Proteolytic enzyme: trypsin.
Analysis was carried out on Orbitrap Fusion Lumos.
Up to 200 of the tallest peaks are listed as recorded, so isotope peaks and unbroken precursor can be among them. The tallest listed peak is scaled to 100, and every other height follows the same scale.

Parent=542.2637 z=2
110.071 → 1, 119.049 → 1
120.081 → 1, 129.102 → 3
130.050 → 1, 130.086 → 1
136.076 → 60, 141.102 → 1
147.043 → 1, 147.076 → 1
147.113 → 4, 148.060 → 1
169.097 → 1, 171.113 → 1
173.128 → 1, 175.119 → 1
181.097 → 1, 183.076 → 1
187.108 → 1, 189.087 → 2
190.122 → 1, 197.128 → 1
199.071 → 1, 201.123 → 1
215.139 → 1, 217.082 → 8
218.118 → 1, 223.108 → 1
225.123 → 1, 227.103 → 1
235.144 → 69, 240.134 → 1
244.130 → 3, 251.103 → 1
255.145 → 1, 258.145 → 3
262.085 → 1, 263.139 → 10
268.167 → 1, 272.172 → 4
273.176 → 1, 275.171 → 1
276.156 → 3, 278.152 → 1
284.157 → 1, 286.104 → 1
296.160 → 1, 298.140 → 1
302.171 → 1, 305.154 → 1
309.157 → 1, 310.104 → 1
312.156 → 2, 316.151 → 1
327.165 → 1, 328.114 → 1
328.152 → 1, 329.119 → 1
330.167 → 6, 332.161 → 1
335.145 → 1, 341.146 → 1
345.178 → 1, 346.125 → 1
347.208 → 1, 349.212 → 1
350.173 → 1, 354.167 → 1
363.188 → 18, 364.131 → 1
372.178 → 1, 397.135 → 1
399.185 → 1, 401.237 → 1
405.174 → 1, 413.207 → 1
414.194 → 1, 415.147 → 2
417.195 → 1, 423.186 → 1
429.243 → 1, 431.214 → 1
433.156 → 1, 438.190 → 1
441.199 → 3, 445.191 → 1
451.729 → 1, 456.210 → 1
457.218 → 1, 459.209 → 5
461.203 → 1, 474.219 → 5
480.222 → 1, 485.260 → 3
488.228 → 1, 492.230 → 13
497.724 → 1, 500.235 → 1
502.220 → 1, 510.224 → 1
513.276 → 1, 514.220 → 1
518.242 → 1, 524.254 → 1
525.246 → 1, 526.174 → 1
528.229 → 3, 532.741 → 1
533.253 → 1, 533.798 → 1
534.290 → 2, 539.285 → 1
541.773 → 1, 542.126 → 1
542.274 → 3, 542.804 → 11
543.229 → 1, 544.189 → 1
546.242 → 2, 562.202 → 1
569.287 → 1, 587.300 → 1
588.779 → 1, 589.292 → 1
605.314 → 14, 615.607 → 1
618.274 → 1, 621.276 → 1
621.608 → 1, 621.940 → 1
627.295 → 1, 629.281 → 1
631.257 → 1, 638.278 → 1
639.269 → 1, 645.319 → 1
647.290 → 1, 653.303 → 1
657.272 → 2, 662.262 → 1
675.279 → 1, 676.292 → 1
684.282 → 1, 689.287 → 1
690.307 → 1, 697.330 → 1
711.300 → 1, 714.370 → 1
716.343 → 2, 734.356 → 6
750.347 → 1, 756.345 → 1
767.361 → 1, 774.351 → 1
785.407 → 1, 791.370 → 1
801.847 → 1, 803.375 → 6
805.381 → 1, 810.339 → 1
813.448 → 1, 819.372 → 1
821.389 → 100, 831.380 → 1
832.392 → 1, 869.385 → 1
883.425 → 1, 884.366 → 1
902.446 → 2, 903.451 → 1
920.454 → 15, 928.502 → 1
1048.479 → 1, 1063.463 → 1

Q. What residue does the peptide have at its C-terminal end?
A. K, lysine.

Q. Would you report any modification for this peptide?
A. None to report.

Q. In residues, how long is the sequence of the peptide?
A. A total of 9 residues.

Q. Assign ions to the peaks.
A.
147.113,y1 +K
276.156,y2 +E
363.188,y3 +S
492.230,y4 +E
605.314,y5 +I
734.356,y6 +E
821.389,y7 +S
920.454,y8 +V
263.139,b2 +YV
350.173,b3 +S
129.102,y1-H2O
130.086,y1-NH3
258.145,y2-H2O
345.178,y3-H2O
474.219,y4-H2O
587.300,y5-H2O
716.343,y6-H2O
803.375,y7-H2O
902.446,y8-H2O
451.729,y8-H2O++
332.161,b3-H2O
461.203,b4-H2O
235.144,a2
533.253,parent-H2O++
169.097,int(VS-H2O)
187.108,int(VS)
189.087,int(SE-CO)
199.071,int(SE-H2O)
217.082,int(SE)
298.140,int(VSE-H2O)
312.156,int(SEI-H2O)
316.151,int(VSE)
328.114,int(ESE-H2O)
330.167,int(SEI)
346.125,int(ESE)
354.167,int(EIE-H2O)
372.178,int(EIE)
459.209,int(SEIE)
136.076,Imm-Y
329.119,int(ESE-H2O) iso1
903.451,y8-H2O iso1

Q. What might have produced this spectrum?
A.
1. YVSEIESEK (prob. 99%)

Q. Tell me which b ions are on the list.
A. b2 and b3.

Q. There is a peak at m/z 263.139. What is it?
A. Ion: b2. m/z: 263.139. Corresponds to the first 2 residues (YV), charge 1+.

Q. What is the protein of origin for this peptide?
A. Phosphotransferase (g.27757, A0A1B6F4G1, Cuerna arida), residues 363 to 371 (not unique: other genes encoding it, 3).

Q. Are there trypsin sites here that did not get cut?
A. Zero.